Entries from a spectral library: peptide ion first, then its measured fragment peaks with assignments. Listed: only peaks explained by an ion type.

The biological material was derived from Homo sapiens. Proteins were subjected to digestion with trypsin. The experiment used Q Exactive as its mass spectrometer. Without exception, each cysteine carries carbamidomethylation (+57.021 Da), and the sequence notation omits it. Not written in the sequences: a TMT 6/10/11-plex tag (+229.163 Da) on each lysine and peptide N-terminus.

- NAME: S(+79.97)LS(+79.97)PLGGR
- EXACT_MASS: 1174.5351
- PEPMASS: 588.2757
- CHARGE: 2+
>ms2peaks
112.087:8% R-NH3 immonium / 158.092:12% y1-NH3 / 175.118:21% y1 / 230.170:33% intact tag / 272.134:9% y3-NH3 /
289.161:9% y3 / 397.168:6% b1 / 412.273:6% b2-H3PO4 / 482.271:5% y5-NH3 / 499.301:100% y5 /
539.285:5% precursor-H3PO4++ / 568.320:6% y6-H3PO4 / 579.272:11% precursor-H2O++ / 681.404:7% y7-H3PO4
Posterior probability: 99%

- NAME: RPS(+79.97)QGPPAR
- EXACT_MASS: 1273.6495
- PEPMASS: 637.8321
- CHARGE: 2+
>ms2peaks
112.087:6% R-NH3 immonium / 175.119:28% y1 / 230.170:13% intact tag / 326.182:4% y3-NH3 / 369.217:4% b5-H3PO4++ /
386.271:20% b1 / 417.742:9% b6-H3PO4++ / 423.234:8% y4-NH3 / 440.261:8% y4 / 466.269:4% b7-H3PO4++ /
497.282:6% y5 / 552.344:6% b3-H3PO4 / 588.843:100% precursor-H3PO4++ / 625.341:5% y6 / 791.415:41% y8-H3PO4
Posterior probability: 99%

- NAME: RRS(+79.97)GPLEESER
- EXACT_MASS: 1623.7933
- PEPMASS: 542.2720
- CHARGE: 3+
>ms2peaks
112.087:50% R-NH3 immonium / 157.108:9% y1-H2O / 158.092:19% y1-NH3 / 175.119:100% y1 / 230.170:53% intact tag /
304.161:42% y2 / 391.194:14% y3 / 509.614:15% precursor-H3PO4+++ / 509.946:23% precursor-H3PO4+++ isotope / 520.233:21% y4 /
631.268:13% y5-H2O / 649.279:17% y5 / 762.365:11% y6 / 859.414:14% y7 / 916.435:15% y8 /
985.459:17% y9-H3PO4
Posterior probability: 99%

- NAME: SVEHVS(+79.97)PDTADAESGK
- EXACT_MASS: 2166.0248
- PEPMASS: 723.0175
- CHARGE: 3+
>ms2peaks
110.071:58% H immonium / 213.086:7% internal-PD / 230.169:63% intact tag / 317.201:17% b1 / 341.689:31% b4++ /
376.275:23% y1 / 388.275:8% a2 / 416.269:20% b2 / 425.733:27% b6-H3PO4++ / 433.296:28% y2 /
517.316:14% a3 / 520.328:44% y3 / 531.773:26% b8-H3PO4++ / 545.312:100% b3 / 631.359:7% y4-H2O /
649.369:25% y4 / 654.375:22% a4 / 675.328:16% b11-H3PO4++ / 682.369:54% b4 / 720.406:30% y5 /
781.439:9% b5 / 835.434:25% y6 / 850.459:19% b6-H3PO4 / 906.471:12% y7 / 1007.523:8% y8
Posterior probability: 99%